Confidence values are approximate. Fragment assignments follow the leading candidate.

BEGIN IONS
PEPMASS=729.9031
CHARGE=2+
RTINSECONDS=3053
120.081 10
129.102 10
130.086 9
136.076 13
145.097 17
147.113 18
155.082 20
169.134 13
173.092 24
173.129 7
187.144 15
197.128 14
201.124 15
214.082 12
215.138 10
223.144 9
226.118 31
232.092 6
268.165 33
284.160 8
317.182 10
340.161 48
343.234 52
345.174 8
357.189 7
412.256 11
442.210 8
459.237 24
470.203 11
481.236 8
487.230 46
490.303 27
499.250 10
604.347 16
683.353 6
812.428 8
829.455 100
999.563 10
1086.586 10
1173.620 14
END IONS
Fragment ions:
* 147.11 = y1+
* 343.23 = y3+
* 490.30 = y4+
* 604.35 = y5+
* 829.46 = y7+
* 999.56 = y9+
* 1086.59 = y10+
* 1173.62 = y11+
* 173.09 = b2+
* 129.10 = y1-H2O+
* 130.09 = y1-NH3+
* 812.43 = y7-NH3+
* 155.08 = b2-H2O+
* 268.17 = b3-H2O+
* 499.25 = b6-H2O+
* 145.10 = a2+
* 169.13 = internal PV-CO
* 173.13 = internal LS-CO
* 187.14 = internal TL-CO
* 197.13 = internal PV
* 201.12 = internal LS
* 214.08 = internal SSG-H2O
* 215.14 = internal TL
* 226.12 = internal PQ
* 232.09 = internal SSG
* 340.16 = internal PQN
* 345.17 = internal LSSG
* 487.23 = internal PQNF
* 683.35 = internal PQNFPV
* 120.08 = immonium F
Leading candidate: ATLSSGLPQNFPVK (99%)
Modifications: none
Formula: C66H107N17O20
Cleavages seen: 9 of 13
Taxon: Planoprotostelium fungivorum
Observed mass: 1457.792 Da
Order not shown by the fragments: A1-T2, G6-L7, P8-Q9, P12-V13

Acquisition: Species listed for the study: Lodderomyces parapsilosis and Planoprotostelium fungivorum. Sample details: material: amoeba trophozoite cytoplasmic granules; medium: 2 mM phosphate buffer with Candida parapsilosis as food; extract: 2% acetic acid extract of membrane pellet, 10 kDa concentrated. The proteins were cleaved with trypsin. Spectra were acquired on Q Exactive HF.